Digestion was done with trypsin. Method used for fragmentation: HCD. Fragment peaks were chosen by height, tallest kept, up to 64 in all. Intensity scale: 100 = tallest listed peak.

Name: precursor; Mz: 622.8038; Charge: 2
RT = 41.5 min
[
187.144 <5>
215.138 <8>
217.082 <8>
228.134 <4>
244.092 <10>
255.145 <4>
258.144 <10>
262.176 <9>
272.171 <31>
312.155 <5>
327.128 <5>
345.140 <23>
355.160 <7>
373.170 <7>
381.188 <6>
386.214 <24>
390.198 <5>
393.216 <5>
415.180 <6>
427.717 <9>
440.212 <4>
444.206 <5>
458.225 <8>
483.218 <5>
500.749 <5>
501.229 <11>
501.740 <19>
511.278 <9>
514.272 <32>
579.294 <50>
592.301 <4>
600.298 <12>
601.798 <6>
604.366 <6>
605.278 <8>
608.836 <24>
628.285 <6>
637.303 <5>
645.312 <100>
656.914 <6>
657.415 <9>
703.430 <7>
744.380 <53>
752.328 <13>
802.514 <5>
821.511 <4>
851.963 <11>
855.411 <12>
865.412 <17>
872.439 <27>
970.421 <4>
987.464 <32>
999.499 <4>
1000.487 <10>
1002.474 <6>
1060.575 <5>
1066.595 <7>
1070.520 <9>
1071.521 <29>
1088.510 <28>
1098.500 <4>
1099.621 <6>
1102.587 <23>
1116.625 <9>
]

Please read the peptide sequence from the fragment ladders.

The precursor, m/z 622.8038 with charge state 2+, has neutral mass 1243.593 Da.

y series, read from the C-terminus, starting from water plus a proton (19.018):
y2 272.171: +253.153 = a gap that could be P + R
y3 386.214: +114.043 = N
y4 514.272: +128.058 = Q
y5 645.312: +131.040 = M
y6 744.380: +99.068 = V
y7 872.439: +128.059 = Q
y8 987.464: +115.025 = D
y9 1088.510: +101.046 = T
Step from the last y ion to MH+: 156.09 = a gap that could be R, or G + V

b ions, from the N-terminus, starting at a proton (1.007):
b2 258.144: +257.137 = a gap that could be E + K, or R + T
b3 373.170: +115.026 = D
b4 501.229: +128.059 = Q
b5 600.298: +99.069 = V

Partial sequence: {156.09}TDQVMQN{253.153}.

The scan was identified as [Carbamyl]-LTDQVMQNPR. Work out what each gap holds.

The gap of 156.09 is [Carbamyl]-L, calculated 156.090.
The gap of 253.153 is PR, calculated 253.154.
Total: 1243.598 Da calculated, 1243.593 Da from the precursor.

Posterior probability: 99%
Fragment matches: 217.08 -> internal TD; 228.13 -> internal QV; 244.09 -> internal DQ; 255.15 -> y2-NH3; 258.14 -> b2; 272.17 -> y2; 327.13 -> internal TDQ-H2O; 345.14 -> internal TDQ; 355.16 -> b3-H2O; 373.17 -> b3; 386.21 -> y3; 444.21 -> internal TDQV; 483.22 -> b4-H2O; 501.23 -> b4; 514.27 -> y4; 600.30 -> b5; 628.29 -> y5-NH3; 645.31 -> y5; 744.38 -> y6; 855.41 -> y7-NH3; 872.44 -> y7; 987.46 -> y8; 1088.51 -> y9